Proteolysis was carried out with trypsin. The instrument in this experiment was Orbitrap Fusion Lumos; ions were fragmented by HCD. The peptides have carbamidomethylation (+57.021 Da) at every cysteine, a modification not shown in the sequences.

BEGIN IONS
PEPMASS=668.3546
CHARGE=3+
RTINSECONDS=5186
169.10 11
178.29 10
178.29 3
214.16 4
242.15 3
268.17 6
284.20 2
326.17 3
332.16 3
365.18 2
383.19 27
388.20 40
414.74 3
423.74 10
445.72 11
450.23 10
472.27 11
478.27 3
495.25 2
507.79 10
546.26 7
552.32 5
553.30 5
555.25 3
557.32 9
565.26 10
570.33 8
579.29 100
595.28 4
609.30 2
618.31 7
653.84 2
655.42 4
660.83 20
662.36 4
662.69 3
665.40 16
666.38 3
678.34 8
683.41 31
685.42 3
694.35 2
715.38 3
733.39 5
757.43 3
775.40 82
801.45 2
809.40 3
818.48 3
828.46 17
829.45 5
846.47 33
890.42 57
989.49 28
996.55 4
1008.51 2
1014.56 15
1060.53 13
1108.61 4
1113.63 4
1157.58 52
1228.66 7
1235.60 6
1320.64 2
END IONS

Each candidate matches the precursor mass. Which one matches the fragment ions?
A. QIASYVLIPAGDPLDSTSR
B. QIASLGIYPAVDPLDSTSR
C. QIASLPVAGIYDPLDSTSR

QIASLGIYPAVDPLDSTSR, labeled B.

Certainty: 99%
Explained peaks:
169.10,int. PA
214.16,a2
242.15,b2
268.17,int. PAV
284.20,int. LGI
326.17,int. DPL
332.16,int. YPA
383.19,b4-17
388.20,y7(2+)
445.72,y8(2+)
450.23,y4
495.25,y9(2+)
552.32,b6-18
553.30,b6-17
565.26,y5
570.33,b6
579.29,y11(2+)
655.42,a7
660.83,y12(2+)
665.40,b7-18
666.38,b7-17
678.34,y6
683.41,b7
775.40,y7
818.48,a8
828.46,b8-18
829.45,b8-17
846.47,b8
890.42,y8
989.49,y9
996.55,b10-18
1014.56,b10
1060.53,y10
1113.63,b11
1157.58,y11
1228.66,b12
1320.64,y12